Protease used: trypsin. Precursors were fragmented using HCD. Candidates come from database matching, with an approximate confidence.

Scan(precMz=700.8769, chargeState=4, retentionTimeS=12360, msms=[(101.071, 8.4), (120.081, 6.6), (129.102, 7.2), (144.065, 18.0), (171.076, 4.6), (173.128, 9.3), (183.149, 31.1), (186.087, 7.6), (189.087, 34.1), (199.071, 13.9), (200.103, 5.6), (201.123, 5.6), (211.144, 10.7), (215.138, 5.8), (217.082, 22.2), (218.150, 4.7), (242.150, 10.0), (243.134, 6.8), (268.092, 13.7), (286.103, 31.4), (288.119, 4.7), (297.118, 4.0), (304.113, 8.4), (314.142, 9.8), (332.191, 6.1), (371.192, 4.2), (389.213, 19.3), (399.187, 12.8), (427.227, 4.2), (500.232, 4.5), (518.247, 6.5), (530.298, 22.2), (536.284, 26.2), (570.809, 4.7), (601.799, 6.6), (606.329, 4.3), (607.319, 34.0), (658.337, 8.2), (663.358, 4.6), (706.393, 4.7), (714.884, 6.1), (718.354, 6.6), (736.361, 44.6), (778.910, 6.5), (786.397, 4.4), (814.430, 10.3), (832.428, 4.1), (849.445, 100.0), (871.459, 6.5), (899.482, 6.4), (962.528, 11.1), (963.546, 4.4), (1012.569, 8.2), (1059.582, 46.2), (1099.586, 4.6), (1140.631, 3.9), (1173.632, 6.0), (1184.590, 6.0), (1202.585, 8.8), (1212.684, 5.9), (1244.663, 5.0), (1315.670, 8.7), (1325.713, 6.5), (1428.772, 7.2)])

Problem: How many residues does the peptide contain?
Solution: Length: 26 residues.

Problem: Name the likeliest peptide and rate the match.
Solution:
* DTSITGELEKQLLQANPILEAFGNAK | 99%

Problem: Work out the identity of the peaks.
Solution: 101.071 -> imm(Q), 120.081 -> imm(F), 129.102 -> y1-H2O, 183.149 -> PI-CO internal, 186.087 -> AN internal, 189.087 -> a2, 199.071 -> b2-H2O, 200.103 -> QA internal, 201.123 -> y2-NH3, 211.144 -> PI internal, 215.138 -> IT internal, 217.082 -> b2, 218.150 -> y2, 242.150 -> QL internal, 243.134 -> EL internal, 286.103 -> b3-H2O, 288.119 -> TGE internal, 304.113 -> b3, 332.191 -> y3, 389.213 -> y4, 399.187 -> b4-H2O, 427.227 -> LQAN internal, 500.232 -> b5-H2O, 518.247 -> b5, 530.298 -> y10^2, 536.284 -> y5, 601.799 -> b11^2, 607.319 -> y6, 658.337 -> b12^2, 714.884 -> b13^2, 718.354 -> y7-H2O, 736.361 -> y7, 778.910 -> b14^2, 814.430 -> b15^2, 832.428 -> y8-NH3, 849.445 -> y8, 871.459 -> b16^2, 962.528 -> y9, 1059.582 -> y10, 1173.632 -> y11, 1184.590 -> b11-H2O, 1202.585 -> b11, 1244.663 -> y12, 1315.670 -> b12, 1428.772 -> b13

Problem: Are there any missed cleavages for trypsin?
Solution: 1: after K10.

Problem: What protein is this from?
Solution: Myosin-11 (MYH11, P35749), residues 207 to 232.